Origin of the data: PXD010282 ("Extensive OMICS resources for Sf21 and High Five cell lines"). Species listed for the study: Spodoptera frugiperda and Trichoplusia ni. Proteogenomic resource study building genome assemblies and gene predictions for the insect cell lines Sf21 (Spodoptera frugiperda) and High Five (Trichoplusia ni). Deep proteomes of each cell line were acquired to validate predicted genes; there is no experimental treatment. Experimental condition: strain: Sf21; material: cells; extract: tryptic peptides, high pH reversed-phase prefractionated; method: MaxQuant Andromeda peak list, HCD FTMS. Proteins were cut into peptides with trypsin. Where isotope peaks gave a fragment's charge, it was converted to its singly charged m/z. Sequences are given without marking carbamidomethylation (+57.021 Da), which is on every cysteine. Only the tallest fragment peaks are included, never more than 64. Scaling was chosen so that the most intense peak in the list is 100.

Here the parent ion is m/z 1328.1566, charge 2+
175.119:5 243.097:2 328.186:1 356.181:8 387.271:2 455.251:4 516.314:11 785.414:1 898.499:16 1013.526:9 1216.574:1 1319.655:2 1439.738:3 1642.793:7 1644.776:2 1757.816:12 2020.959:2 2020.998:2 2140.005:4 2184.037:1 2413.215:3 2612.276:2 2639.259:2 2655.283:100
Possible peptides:
* (+42.01)-AEIVYPQGCRPITDDLGPDELVR, 0.90
Mods: acetylation on the N-terminus | Monoisotopic mass: 2654.3010 Da | Precursor error: -0.9 ppm | Residues the ladder does not order: A1-E2, Y5-R10, P11-D14, G17-D19, L21-V22
What each peak is: 175.119 -> y1; 243.097 -> b2; 328.186 -> a3; 356.181 -> b3; 387.271 -> y3; 455.251 -> b4; 516.314 -> y4; 785.414 -> y7; 898.499 -> y8; 1013.526 -> y9; 1216.574 -> b10; 1319.655 -> p-NH3^2; 1439.738 -> y13; 1642.793 -> b14; 1757.816 -> b15; 2020.959 -> y18-NH3; 2140.005 -> b19; 2184.037 -> y19-NH3; 2413.215 -> y21